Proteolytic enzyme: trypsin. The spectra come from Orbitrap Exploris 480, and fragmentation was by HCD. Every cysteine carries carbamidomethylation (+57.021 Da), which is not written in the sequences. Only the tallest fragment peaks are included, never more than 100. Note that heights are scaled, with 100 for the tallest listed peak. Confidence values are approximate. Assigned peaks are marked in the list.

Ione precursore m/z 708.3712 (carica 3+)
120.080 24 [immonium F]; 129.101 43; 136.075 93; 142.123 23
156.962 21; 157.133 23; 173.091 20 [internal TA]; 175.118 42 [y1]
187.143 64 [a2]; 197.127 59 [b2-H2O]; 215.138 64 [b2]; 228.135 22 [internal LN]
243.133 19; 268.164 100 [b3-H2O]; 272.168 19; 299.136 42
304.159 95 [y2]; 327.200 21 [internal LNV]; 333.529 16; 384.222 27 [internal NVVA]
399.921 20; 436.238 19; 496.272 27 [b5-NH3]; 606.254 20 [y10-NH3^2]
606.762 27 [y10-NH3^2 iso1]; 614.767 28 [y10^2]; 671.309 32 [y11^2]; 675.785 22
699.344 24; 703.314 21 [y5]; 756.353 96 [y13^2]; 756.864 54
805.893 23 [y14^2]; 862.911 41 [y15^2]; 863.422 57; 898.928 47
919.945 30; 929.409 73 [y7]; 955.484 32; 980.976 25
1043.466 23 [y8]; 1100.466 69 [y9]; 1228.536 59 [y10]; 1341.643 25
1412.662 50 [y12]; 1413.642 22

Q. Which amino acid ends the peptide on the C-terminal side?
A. The residue is arginine (R).

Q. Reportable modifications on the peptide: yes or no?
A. No.

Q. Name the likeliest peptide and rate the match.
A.
1. ITALNVVALQGNPEHFDER | 90%

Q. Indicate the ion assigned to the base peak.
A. The ion at m/z 268.164 is b3-H2O, corresponding to the first 3 residues (ITA), charge 1+ after loss of water.

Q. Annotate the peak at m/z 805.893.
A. The signal at m/z 805.893 corresponds to y14^2, namely the last 14 residues (VVALQGNPEHFDER), charge 2+.

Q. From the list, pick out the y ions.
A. y1, y2, y5, y7, y8, y9, y10, y11, y12, y13, y14 and y15.